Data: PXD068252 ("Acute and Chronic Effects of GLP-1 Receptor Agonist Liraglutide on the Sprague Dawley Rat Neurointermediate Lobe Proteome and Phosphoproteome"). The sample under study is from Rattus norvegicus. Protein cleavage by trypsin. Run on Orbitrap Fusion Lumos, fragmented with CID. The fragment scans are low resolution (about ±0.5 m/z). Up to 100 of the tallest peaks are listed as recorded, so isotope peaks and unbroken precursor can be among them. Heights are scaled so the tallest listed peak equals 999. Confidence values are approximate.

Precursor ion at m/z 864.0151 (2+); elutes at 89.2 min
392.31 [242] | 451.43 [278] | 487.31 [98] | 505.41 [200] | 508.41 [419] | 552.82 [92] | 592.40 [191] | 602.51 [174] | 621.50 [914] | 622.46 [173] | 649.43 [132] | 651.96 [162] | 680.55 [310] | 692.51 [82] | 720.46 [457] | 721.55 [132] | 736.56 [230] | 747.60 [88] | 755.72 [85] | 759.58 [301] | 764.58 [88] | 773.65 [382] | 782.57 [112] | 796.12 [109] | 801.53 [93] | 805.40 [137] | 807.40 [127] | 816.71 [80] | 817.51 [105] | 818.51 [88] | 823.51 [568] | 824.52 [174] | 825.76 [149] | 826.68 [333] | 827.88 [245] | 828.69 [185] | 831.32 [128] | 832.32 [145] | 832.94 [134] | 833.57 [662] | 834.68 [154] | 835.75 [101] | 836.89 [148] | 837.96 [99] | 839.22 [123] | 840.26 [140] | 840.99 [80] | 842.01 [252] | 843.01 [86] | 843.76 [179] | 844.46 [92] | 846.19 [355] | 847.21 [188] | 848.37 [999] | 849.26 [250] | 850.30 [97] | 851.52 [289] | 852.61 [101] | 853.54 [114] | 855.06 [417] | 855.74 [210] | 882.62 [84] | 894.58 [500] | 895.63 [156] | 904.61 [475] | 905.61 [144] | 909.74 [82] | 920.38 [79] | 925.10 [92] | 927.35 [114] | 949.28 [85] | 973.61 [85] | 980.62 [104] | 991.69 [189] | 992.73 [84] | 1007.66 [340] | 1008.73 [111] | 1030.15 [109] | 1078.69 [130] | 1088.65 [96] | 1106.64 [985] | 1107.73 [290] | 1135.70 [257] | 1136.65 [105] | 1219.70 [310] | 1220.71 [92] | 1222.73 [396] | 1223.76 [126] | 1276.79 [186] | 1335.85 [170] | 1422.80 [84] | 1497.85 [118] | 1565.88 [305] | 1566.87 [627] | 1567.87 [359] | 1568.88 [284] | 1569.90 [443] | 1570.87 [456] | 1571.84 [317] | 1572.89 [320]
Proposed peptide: (+304.21)-SISGALASDLGK(+304.21) (99%)
Mods: a TMTpro tag on the N-terminus and a TMTpro tag on K12
Elemental formula: C63[13C]14H133N15[15N]4O24
Calculated monoisotopic mass: 1726.0122 Da
Precursor mass error: +2.0 ppm
Matched intensity: 48%
Bonds covered: 11 of 11
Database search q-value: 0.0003
Organism: Rattus norvegicus
Measured neutral mass: 1726.016 Da
What each peak is: 392.31 -> b1; 451.43 -> y1; 487.31 -> b2-18; 505.41 -> b2; 508.41 -> y2; 592.40 -> b3; 621.50 -> y3; 622.46 -> y3+i; 649.43 -> b4; 692.51 -> a5; 720.46 -> b5; 721.55 -> b5+i; 736.56 -> y4; 823.51 -> y5; 824.52 -> y5+i; 833.57 -> b6; 834.68 -> b6+i; 855.06 -> parent-18(2+); 894.58 -> y6; 895.63 -> y6+i; 904.61 -> b7; 905.61 -> b7+i; 973.61 -> b8-18; 991.69 -> b8; 992.73 -> b8+i; 1007.66 -> y7; 1008.73 -> y7+i; 1078.69 -> y8; 1088.65 -> b9-18; 1106.64 -> b9; 1107.73 -> b9+i; 1135.70 -> y9; 1136.65 -> y9+i; 1219.70 -> b10; 1220.71 -> b10+i; 1222.73 -> y10; 1223.76 -> y10+i; 1276.79 -> b11; 1335.85 -> y11